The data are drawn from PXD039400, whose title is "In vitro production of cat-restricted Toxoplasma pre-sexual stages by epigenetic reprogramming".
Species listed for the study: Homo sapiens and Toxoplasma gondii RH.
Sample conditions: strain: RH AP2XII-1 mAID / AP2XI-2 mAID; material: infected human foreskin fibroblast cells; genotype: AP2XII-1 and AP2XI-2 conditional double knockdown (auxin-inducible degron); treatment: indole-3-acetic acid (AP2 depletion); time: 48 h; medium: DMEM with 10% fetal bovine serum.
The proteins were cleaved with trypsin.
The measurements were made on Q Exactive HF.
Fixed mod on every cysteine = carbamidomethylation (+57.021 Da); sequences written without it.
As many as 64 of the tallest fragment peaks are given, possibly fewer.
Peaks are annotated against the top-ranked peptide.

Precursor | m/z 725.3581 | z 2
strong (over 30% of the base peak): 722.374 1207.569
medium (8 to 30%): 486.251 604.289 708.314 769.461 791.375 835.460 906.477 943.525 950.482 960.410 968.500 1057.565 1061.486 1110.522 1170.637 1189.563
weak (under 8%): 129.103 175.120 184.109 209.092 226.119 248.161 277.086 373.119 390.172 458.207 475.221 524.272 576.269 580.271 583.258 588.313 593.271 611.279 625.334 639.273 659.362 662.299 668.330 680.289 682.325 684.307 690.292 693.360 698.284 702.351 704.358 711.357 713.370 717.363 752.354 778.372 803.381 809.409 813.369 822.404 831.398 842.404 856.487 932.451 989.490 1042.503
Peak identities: y2 at 248.161 | y4 at 524.272 | y6 at 722.374 | y7 at 835.460 | y8 at 950.482 | y9 at 1110.522 | y10 at 1207.569 | y10²⁺ at 604.289 | y11²⁺ at 668.330 | y1-H2O at 129.103 | y6-H2O at 704.358 | y10-H2O at 1189.563 | b2-NH3 at 226.119 | b10-NH3²⁺ at 593.271 | int. PCD at 373.119 | int. PTFE at 475.221 | int. PTFET at 576.269 | int. PCDLP at 583.258 | int. PCDLPT at 684.307
Possible sequences:
  NKPCDLPTFETK - 99%
PTMs: only the fixed ones | Elemental formula: C63H100N16O21S | Theoretical neutral mass: 1448.6970 Da | Intensity explained: 47% | Backbone bonds with an ion: 8 of 11 | Source protein: Microneme protein 2 (BN1205_047640, A0A0F7UZH2) | Location: 629-640
Probable second peptide in the scan: M(+15.99)ELNSSPSVPLTR (2+), giving y1 at 175.120 | b2 at 277.086 | b3 at 390.172 | y7 at 769.461 | y8 at 856.487 | y9 at 943.525 | y10 at 1057.565